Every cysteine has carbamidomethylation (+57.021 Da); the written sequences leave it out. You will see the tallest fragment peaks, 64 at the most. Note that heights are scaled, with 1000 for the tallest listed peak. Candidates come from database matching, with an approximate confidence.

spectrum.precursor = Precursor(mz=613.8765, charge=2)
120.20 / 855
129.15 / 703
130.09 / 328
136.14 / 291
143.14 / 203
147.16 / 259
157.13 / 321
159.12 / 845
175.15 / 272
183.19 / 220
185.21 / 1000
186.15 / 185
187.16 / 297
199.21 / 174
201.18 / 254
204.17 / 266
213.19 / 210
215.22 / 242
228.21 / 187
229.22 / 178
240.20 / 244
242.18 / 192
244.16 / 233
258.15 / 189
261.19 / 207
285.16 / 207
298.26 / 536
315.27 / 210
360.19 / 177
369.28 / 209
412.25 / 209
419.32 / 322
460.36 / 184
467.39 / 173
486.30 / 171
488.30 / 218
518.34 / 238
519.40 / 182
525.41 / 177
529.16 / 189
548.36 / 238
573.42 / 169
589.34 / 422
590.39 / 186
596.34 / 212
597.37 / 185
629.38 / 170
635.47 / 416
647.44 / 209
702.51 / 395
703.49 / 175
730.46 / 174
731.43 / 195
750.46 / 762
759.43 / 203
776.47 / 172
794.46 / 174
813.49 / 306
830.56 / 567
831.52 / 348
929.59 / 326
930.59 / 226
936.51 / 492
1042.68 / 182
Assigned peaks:
y1-H2O	129.15
y1	147.16
a2	157.13
b2	185.21
y2-NH3	244.16
y2	261.19
b3	298.26
y3-NH3	315.27
a4	369.28
y4	419.32
y5	518.34
b5	525.41
y6	589.34
y6 13C	590.39
y7	702.51
y7 13C	703.49
y8	830.56
y8 13C	831.52
y9	929.59
y9 13C	930.59
y10	1042.68
First choice: LALVQLAVSANK, probability 99%
Elemental formula: C55H99N15O16
Precursor error: -0.8 ppm
Explained intensity: 39%
Bonds covered: 9 of 11
Order not shown by the fragments: L1-A2, S9-A10

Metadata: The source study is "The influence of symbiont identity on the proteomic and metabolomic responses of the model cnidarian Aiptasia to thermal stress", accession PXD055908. Species of origin: Exaiptasia diaphana. Recorded for this sample: material: host tissue fraction (symbionts removed). Protease: trypsin. Spectra were acquired by HCD fragmentation; the instrument was Orbitrap Fusion Lumos. The fragment scans are low resolution (about ±0.5 m/z).